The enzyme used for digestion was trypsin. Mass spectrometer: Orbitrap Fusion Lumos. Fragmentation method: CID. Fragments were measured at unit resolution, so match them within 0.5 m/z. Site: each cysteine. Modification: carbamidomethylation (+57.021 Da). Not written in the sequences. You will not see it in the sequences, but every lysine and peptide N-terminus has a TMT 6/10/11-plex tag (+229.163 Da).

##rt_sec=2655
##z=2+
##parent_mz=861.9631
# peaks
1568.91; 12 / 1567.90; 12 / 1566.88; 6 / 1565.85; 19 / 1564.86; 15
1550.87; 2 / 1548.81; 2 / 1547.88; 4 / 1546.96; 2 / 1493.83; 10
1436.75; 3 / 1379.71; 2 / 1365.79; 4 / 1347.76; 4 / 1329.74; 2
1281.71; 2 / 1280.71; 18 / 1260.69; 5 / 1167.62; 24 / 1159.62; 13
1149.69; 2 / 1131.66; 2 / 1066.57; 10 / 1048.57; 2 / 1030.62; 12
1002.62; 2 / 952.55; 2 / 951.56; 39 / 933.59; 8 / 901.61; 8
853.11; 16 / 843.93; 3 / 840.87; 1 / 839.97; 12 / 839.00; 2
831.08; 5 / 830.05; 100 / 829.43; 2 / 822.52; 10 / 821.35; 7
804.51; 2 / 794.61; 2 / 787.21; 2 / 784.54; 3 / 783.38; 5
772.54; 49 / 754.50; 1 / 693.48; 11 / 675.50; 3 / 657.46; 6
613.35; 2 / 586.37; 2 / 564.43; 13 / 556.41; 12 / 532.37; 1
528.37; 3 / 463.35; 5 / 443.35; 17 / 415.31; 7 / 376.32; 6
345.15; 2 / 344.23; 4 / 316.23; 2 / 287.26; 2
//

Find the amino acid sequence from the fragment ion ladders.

Converting the precursor at m/z 861.9631 (2+) to neutral mass gives 1721.912 Da.

From a start of water plus a proton (19.018), the y ions read from the C-terminal end:
y1 376.32: +357.30 = K(+229.16)
y2 463.35: +87.03 = S
y3 564.43: +101.08 = T
y4 693.48: +129.05 = E
y5 822.52: +129.04 = E
y6 951.56: +129.04 = E
y7 1066.57: +115.01 = D
y8 1167.62: +101.05 = T
y9 1280.71: +113.09 = L/I
y10 1379.71: +99.00 = V
y11 1436.75: +57.04 = G
From the final y ion to the full peptide (MH+): 286.17 = G with the terminal +229.16

b-ion ladder, read starting at the N-terminus, from a single proton (1.007):
b1 287.26: +286.25 = G with the terminal +229.16
b2 344.23: +56.97 = G
b3 443.35: +99.12 = V
b4 556.41: +113.06 = L/I
b5 657.46: +101.05 = T
b6 772.54: +115.08 = D
b7 901.61: +129.07 = E
b8 1030.62: +129.01 = E
b9 1159.62: +129.00 = E
b10 1260.69: +101.07 = T
b11 1347.76: +87.07 = S
From the last b ion to the whole peptide (MH+ - H2O): 357.15 = K(+229.16)

The sequence assigned to this spectrum is GGVITDEEETSK, and its computed mass is 1721.909 Da. The steps do not tell L from I, so the letters chosen there are not shown by the ladders.

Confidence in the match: almost certain, 99%
Peak annotations: 287.26 -> b1, 344.23 -> b2, 376.32 -> y1, 415.31 -> a3, 443.35 -> b3, 463.35 -> y2, 528.37 -> a4, 556.41 -> b4, 564.43 -> y3, 657.46 -> b5, 675.50 -> y4-H2O, 693.48 -> y4, 754.50 -> b6-H2O, 772.54 -> b6, 804.51 -> y5-H2O, 822.52 -> y5, 853.11 -> p-H2O^2, 901.61 -> b7, 933.59 -> y6-H2O, 951.56 -> y6, 952.55 -> y6+i, 1030.62 -> b8, 1048.57 -> y7-H2O, 1066.57 -> y7, 1159.62 -> b9, 1167.62 -> y8, 1260.69 -> b10, 1280.71 -> y9, 1281.71 -> y9+i, 1329.74 -> b11-H2O, 1347.76 -> b11, 1379.71 -> y10, 1436.75 -> y11